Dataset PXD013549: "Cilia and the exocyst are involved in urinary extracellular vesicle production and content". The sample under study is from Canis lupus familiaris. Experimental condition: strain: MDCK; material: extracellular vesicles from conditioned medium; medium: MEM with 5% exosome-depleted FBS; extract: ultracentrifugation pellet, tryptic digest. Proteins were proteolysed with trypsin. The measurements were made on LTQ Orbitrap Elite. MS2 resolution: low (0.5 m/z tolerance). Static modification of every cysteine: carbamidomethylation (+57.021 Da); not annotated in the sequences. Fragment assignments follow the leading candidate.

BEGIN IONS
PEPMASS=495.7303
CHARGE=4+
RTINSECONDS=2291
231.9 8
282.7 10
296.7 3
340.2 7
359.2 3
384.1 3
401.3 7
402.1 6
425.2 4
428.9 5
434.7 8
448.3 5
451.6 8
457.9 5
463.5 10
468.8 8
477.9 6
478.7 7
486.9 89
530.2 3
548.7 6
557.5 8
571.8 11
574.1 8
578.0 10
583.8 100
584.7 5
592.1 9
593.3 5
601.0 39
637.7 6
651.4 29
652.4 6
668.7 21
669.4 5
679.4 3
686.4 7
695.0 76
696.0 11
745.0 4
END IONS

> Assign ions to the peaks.
583.8	y15³⁺
695.0	y12²⁺
601.0	y10²⁺
651.4	y11²⁺
463.5	y12³⁺
592.1	b5
231.9	b2
574.1	b5-H2O

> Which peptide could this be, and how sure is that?
1. ACCTVSTSQELHKDTSR | secure

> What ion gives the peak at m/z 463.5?
The peak at m/z 463.5 is the ion y12³⁺, which here means the last 12 residues (STSQELHKDTSR), charge 3+.

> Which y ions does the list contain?
y10, y11, y12 and y15.